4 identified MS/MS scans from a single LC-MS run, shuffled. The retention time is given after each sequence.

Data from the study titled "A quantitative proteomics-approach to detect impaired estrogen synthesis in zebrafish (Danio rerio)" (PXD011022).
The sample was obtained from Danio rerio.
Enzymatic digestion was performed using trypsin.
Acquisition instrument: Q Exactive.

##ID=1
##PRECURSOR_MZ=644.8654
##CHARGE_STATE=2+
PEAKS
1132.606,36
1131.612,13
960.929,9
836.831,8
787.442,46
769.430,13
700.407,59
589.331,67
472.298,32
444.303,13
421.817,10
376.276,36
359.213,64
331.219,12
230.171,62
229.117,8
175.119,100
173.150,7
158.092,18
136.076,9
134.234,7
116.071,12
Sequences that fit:
- (tmt)-EIIDSVLDR (confidence 99%)
Fragment ions: y1+ = 175.12 | y5+ = 589.33 | b1+ = 359.21 | b2+ = 472.30 | b4+ = 700.41 | b5+ = 787.44 | y1-NH3+ = 158.09 | b5-H2O+ = 769.43 | a1+ = 331.22 | a2+ = 444.30 | internal ID = 229.12 | whole tag = 230.17
Recorded at 64.7 min

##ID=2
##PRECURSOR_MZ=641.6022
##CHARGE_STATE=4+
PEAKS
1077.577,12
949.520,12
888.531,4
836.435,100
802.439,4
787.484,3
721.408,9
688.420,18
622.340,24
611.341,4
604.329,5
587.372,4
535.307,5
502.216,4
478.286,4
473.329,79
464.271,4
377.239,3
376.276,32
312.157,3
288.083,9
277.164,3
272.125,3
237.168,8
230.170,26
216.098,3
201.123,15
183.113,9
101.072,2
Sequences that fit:
- (tmt)-FTGSVDIQVVGDDLTVTNPK(tmt) (confidence 99%)
Fragment ions: y1+ = 376.28 | y2+ = 473.33 | y2++ = 237.17 | y3+ = 587.37 | y4+ = 688.42 | y5+ = 787.48 | y6+ = 888.53 | b1+ = 377.24 | b2+ = 478.29 | b3+ = 535.31 | b4+ = 622.34 | b5+ = 721.41 | b6+ = 836.44 | b7+ = 949.52 | b8+ = 1077.58 | b4-H2O+ = 604.33 | internal TV-H2O = 183.11 | internal TV = 201.12 | internal TN = 216.10 | internal VGD = 272.13 | internal GDD = 288.08 | Q immonium = 101.07 | whole tag = 230.17
Recorded at 81.8 min

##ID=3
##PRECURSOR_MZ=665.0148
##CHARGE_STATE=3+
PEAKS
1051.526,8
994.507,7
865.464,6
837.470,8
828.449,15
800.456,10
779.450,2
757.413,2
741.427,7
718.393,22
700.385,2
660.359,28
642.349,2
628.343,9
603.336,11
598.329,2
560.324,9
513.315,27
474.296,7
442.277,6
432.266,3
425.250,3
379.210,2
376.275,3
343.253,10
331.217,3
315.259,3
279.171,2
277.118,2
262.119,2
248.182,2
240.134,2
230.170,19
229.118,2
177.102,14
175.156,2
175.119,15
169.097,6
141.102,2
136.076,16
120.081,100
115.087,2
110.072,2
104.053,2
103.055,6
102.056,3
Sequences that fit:
- (tmt)-IMEGPAFNYLDAPAVR (confidence 99%)
Fragment ions: y1+ = 175.12 | y4+ = 442.28 | y5+ = 513.32 | y6+ = 628.34 | y7+ = 741.43 | b1+ = 343.25 | b2+ = 474.30 | b3+ = 603.34 | b4+ = 660.36 | b5+ = 757.41 | b6+ = 828.45 | y4-NH3+ = 425.25 | b4-H2O+ = 642.35 | a1+ = 315.26 | a6+ = 800.46 | internal PA-CO = 141.10 | internal PA = 169.10 | internal LD = 229.12 | internal APA = 240.13 | internal FN = 262.12 | E immonium = 102.06 | M immonium = 104.05 | F immonium = 120.08 | Y immonium = 136.08 | whole tag = 230.17
Recorded at 81.4 min

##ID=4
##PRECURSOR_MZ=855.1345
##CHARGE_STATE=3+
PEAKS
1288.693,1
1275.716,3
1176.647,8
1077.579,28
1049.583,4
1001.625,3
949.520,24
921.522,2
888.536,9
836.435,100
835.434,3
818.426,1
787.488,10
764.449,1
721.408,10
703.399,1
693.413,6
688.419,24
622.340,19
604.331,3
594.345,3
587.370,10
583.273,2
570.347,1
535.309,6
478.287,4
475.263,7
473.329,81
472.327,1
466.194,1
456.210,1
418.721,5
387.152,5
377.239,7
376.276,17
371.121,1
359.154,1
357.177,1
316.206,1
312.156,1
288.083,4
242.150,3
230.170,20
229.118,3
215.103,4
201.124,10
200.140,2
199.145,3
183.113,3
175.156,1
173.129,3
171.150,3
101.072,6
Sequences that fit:
- (tmt)-FTGSVDIQVVGDDLTVTNPK(tmt) (confidence 99%)
Fragment ions: y1+ = 376.28 | y2+ = 473.33 | y3+ = 587.37 | y4+ = 688.42 | y5+ = 787.49 | y6+ = 888.54 | y7+ = 1001.63 | y10+ = 1288.69 | b1+ = 377.24 | b2+ = 478.29 | b3+ = 535.31 | b4+ = 622.34 | b5+ = 721.41 | b6+ = 836.44 | b7+ = 949.52 | b8+ = 1077.58 | b9+ = 1176.65 | b10+ = 1275.72 | y3-NH3+ = 570.35 | b4-H2O+ = 604.33 | b5-H2O+ = 703.40 | b6-H2O+ = 818.43 | a4+ = 594.35 | a5+ = 693.41 | a7+ = 921.52 | a8+ = 1049.58 | internal VV-CO = 171.15 | internal TV-CO = 173.13 | internal TV-H2O = 183.11 | internal VV = 199.15 | internal TV = 201.12 | internal VD = 215.10 | internal DI = 229.12 | internal IQ = 242.15 | internal GDD = 288.08 | internal DIQ = 357.18 | internal GSVD = 359.15 | internal VGDD = 387.15 | Q immonium = 101.07 | whole tag = 230.17
Recorded at 79.7 min